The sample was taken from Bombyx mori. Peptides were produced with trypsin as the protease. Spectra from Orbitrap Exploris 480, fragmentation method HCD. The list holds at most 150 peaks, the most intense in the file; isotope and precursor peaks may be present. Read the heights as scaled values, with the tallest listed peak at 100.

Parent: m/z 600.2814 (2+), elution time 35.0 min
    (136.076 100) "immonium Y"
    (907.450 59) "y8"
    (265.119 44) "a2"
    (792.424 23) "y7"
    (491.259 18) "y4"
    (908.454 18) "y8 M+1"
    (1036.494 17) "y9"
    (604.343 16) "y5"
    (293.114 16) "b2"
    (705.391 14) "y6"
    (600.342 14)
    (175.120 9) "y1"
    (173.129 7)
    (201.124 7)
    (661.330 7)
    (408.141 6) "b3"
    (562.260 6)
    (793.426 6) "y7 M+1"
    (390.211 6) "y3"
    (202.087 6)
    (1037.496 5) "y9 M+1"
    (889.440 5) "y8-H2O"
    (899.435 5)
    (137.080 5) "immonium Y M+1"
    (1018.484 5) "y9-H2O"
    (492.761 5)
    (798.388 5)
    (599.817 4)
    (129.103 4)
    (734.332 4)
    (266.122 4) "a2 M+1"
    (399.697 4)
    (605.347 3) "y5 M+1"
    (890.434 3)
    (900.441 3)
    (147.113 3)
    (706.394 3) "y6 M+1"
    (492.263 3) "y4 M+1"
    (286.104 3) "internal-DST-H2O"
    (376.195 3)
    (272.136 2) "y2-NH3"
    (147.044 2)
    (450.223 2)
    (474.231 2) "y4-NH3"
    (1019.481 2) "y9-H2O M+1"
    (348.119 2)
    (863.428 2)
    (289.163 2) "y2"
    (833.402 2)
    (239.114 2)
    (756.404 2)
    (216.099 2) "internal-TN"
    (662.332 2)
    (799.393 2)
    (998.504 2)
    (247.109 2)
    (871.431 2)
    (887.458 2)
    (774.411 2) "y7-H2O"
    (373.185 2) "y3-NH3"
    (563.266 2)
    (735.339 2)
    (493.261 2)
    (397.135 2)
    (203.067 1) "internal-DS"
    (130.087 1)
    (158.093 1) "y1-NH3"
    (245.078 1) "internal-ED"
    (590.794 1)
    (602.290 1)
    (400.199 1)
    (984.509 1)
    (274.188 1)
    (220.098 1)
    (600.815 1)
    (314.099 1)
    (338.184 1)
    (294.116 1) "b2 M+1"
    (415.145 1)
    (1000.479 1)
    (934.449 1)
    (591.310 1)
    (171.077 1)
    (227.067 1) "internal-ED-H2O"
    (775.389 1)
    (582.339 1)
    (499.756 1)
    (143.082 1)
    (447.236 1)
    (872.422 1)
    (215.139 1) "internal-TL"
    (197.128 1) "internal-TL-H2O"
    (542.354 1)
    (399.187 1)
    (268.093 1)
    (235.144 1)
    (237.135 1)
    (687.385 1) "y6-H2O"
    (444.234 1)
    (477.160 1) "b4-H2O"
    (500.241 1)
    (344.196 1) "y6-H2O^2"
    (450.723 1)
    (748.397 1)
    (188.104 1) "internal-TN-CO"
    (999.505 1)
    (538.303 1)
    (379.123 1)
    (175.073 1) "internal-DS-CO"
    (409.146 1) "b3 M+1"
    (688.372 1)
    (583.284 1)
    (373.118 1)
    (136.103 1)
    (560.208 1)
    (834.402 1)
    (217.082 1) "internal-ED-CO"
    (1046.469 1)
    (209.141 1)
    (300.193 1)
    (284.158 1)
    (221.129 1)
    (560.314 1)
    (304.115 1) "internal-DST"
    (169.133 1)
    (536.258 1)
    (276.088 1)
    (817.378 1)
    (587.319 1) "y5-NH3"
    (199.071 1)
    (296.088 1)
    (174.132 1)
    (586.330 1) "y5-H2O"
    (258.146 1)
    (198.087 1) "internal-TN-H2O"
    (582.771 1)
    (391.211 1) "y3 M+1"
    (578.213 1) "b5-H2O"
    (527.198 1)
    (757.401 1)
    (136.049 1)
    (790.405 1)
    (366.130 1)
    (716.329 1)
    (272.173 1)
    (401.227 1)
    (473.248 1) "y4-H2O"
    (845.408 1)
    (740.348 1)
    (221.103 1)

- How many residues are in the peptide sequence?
  Residue count: 10.

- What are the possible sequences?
  YEDSTLTTNR 0.99
Likely co-fragmented peptide: SLVTHVADNSR (2+), giving b2 201.124, b3 300.193, y3 376.195, b5 538.303, y5 562.260, y6 661.330, y7 798.388, y8 899.435, y9 998.504